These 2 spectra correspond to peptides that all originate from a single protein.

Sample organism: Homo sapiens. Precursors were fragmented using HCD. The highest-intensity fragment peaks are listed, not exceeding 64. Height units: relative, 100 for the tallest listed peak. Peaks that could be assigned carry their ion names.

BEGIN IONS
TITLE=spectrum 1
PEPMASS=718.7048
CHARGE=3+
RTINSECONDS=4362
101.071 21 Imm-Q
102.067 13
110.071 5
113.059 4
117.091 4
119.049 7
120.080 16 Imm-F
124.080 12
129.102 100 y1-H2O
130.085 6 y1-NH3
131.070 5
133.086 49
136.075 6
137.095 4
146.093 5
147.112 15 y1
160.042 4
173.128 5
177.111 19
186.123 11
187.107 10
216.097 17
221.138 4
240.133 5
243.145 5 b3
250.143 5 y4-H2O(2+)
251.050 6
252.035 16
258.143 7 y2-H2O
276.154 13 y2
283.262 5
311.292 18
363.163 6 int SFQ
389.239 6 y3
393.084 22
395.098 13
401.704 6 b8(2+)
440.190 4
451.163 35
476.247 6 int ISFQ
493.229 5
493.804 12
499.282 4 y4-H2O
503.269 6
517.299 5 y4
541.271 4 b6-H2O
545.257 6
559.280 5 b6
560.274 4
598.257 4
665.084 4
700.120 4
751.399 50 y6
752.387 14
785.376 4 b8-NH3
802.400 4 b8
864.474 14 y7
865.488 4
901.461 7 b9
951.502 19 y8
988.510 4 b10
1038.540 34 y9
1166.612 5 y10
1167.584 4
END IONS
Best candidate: GGKSTQKDVSQSSISFQIEK
ID confidence: 0.99
Other candidates: -

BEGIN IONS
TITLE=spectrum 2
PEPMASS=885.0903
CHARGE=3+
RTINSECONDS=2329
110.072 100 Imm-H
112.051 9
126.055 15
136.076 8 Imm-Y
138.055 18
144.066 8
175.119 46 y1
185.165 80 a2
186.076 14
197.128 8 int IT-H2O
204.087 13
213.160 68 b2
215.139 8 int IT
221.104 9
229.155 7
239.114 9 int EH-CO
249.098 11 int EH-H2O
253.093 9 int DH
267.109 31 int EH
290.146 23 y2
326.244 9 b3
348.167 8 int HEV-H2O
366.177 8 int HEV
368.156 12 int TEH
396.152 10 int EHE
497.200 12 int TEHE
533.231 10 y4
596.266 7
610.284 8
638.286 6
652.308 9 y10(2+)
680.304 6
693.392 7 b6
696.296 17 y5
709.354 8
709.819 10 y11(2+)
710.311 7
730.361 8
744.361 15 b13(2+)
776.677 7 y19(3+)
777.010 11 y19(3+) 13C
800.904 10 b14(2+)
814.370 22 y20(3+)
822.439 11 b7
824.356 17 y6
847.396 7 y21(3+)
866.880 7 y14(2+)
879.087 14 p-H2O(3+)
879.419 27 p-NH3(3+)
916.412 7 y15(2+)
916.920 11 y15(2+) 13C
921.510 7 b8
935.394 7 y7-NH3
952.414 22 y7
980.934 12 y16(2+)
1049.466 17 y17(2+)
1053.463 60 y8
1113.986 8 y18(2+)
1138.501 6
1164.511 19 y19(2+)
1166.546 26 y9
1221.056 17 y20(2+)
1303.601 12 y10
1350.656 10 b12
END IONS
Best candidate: IVITEHEVAQDDHLTQQYNEDR
ID confidence: 0.99
Other candidates: -

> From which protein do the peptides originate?
Semenogelin-2 (SEMG2, Q02383).

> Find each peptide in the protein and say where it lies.
GGKSTQKDVSQSSISFQIEK (481-500), IVITEHEVAQDDHLTQQYNEDR (556-577).

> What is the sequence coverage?
The covered part amounts to 42 of 582 residues (7%).